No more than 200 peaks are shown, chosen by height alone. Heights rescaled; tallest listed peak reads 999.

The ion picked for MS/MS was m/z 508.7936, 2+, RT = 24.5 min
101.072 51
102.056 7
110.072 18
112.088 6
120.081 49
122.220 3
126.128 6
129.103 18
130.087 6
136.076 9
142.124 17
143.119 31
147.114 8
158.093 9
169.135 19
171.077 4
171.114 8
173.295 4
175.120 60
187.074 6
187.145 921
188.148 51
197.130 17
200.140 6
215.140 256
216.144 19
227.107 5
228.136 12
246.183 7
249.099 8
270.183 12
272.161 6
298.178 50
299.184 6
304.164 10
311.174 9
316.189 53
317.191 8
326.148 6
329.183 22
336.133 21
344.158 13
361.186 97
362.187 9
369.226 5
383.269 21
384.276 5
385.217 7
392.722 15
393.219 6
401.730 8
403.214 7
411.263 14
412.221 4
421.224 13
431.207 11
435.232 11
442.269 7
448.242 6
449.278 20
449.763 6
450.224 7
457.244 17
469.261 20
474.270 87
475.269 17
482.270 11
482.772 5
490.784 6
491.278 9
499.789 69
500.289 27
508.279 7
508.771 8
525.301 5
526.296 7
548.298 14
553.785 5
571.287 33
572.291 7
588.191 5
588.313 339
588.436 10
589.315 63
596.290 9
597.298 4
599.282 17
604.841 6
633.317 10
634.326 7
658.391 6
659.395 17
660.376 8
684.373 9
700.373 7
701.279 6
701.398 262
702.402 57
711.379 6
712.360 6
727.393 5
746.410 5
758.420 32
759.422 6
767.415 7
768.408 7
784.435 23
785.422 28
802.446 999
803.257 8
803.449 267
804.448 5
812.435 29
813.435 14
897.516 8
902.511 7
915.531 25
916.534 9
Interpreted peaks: 175.120 y1 +R, 304.164 y2 +E, 361.186 y3 +G, 474.270 y4 +L, 588.313 y5 +N, 701.398 y6 +L, 802.446 y7 +T, 401.730 y7++, 915.531 y8 +L, 215.140 b2 +TL, 316.189 b3 +T, 158.093 y1-NH3, 344.158 y3-NH3, 457.244 y4-NH3, 571.287 y5-NH3, 684.373 y6-NH3, 784.435 y7-H2O, 785.422 y7-NH3, 392.722 y7-H2O++, 897.516 y8-H2O, 197.130 b2-H2O, 298.178 b3-H2O, 411.263 b4-H2O, 525.301 b5-H2O, 187.145 a2, 499.789 precursor-H2O++, 143.119 int. LG-CO, 171.114 int. LG, 187.074 int. GE, 200.140 int. LN-CO, 228.136 int. LN, 311.174 int. TLN-H2O, 329.183 int. TLN, 442.269 int. LTLN, 102.056 Imm-E, 112.088 Imm-R-NH3, 188.148 a2 iso1, 216.144 b2 iso1, 299.184 b3-H2O iso1, 317.191 b3 iso1, 362.187 y3 iso1, 475.269 y4 iso1, 500.289 precursor-H2O++ iso1, 572.291 y5-NH3 iso1, 589.315 y5 iso1, 702.402 y6 iso1, 803.449 y7 iso1, 804.448 y7 iso2, 916.534 y8 iso1
Peptide candidates:
1) TLTLNLGER, probability 99%
Formula: C43H77N13O15 | Monoisotopic mass: 1015.5662 Da | Mass error: +6.3 ppm | Matched intensity: 85% | Bond coverage: 8 of 8 | Protein match: Enolase (eno, A0A4P6HMR9) | Residues: 298-306 | Order not fixed by the main ion series: none

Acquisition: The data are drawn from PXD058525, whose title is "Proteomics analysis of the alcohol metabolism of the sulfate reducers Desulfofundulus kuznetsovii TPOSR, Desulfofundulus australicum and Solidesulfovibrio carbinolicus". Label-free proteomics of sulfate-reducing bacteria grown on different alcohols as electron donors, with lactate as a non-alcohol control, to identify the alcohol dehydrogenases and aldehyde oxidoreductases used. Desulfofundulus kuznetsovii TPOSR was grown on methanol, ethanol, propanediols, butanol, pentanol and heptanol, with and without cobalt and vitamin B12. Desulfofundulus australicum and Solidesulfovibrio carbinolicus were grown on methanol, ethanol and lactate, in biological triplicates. Recorded for this sample: material: cells; genotype: wild type; treatment: electron donor: ethanol; dose: 20 mM; medium: sulfate basal medium with cobalt and vitamin B12; time: mid-exponential phase. The proteins underwent trypsin digestion. Run on Orbitrap Exploris 480, fragmented with HCD.